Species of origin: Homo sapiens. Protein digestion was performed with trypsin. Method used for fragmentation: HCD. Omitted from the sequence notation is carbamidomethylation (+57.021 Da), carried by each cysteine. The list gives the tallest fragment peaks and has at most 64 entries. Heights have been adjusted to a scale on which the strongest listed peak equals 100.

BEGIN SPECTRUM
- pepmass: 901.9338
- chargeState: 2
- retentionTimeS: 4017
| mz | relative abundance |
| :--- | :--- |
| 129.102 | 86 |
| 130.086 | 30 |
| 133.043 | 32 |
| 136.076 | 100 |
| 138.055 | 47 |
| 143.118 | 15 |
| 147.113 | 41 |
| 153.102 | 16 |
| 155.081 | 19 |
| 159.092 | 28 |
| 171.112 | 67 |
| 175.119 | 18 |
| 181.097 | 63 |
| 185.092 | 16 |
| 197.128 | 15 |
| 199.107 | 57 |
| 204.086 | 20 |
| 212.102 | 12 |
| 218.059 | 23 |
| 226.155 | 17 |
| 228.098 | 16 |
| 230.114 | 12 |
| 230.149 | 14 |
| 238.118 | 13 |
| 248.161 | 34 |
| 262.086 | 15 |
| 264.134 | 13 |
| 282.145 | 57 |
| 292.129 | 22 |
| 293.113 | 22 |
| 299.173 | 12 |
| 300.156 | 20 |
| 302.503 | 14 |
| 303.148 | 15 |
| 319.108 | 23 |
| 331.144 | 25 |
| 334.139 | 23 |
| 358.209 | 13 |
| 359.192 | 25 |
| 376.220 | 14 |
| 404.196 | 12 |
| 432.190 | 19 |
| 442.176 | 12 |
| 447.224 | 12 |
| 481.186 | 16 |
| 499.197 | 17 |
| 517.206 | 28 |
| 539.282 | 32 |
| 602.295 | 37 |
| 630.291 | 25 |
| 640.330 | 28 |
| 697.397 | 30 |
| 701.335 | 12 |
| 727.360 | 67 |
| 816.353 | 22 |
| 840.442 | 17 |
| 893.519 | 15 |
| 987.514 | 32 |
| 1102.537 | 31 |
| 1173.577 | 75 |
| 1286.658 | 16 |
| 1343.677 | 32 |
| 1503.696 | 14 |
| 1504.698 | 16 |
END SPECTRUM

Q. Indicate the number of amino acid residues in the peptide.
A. 16 residues in total.

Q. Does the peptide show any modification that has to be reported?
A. No, there is none to report.

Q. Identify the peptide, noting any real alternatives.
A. PTTCGIADFLSTYQTK 0.99

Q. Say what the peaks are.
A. 136.076 imm. Y | 129.102 y1-H2O | 1173.577 y10 | 727.360 y6 | 171.112 a2 | 181.097 b2-H2O | 282.145 b3-H2O | 199.107 b2 | 147.113 y1 | 602.295 a6 | 248.161 y2 | 133.043 imm. C(cam) | 987.514 y8 | 539.282 y4 | 1343.677 y12 | 1102.537 y9 | 130.086 y1-NH3 | 517.206 b5 | 640.330 y5 | 359.192 y3-NH3 | 630.291 b6 | 331.144 internal CGI | 334.139 internal ADF | 218.059 internal CG | 319.108 internal TCG | 816.353 b8 | 292.129 internal YQ | 300.156 b3 | 432.190 internal TCGI | 840.442 y7 | 499.197 b5-H2O | 1286.658 y11 | 1504.698 y13 M+1 | 262.086 internal TC | 230.149 y2-H2O | 1503.696 y13 | 376.220 y3 | 264.134 internal YQ-CO | 358.209 y3-H2O | 447.224 internal IADF | 230.114 internal QT | 212.102 internal QT-H2O | 701.335 b7 | 442.176 b4-H2O

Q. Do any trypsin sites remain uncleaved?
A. Count: 0.